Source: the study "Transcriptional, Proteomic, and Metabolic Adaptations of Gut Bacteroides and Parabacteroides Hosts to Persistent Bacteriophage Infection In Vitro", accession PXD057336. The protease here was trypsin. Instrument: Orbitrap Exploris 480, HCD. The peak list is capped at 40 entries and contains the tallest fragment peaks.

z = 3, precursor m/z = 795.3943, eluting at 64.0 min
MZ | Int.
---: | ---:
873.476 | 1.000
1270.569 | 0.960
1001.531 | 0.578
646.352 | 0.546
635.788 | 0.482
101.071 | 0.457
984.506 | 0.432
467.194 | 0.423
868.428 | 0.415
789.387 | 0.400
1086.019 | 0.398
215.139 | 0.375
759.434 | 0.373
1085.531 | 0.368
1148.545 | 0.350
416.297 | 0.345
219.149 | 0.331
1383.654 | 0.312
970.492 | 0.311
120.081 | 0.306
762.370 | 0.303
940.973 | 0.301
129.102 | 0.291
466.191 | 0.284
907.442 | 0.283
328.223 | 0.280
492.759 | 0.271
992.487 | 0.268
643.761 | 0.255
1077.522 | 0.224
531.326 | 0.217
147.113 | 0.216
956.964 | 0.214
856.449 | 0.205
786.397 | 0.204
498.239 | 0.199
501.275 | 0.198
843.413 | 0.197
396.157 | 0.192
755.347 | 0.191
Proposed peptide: VFQEHNITADDIQNLDDIRK 90%
PTMs: none; Monoisotopic mass: 2383.1768 Da; Error: -6.6 ppm; Intensity explained: 66%; Cleavages seen: 11 of 19; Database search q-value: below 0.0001; Order not fixed by the main ion series: V1-E4, H5-N6, T8-D11, I18-R19
Fragment assignments: imm(Q) = 101.071; imm(F) = 120.081; y1-H2O = 129.102; y1 = 147.113; internal IT = 215.139; a2 = 219.149; y3 = 416.297; y8-NH3^2 = 492.759; y8^2 = 501.275; y4 = 531.326; b11^2 = 635.788; y5 = 646.352; b6 = 755.347; y6 = 759.434; precursor-H2O^3 = 789.387; y7-NH3 = 856.449; b7 = 868.428; y7 = 873.476; y16^2 = 940.973; y8-NH3 = 984.506; y8 = 1001.531; b11 = 1270.569; b12 = 1383.654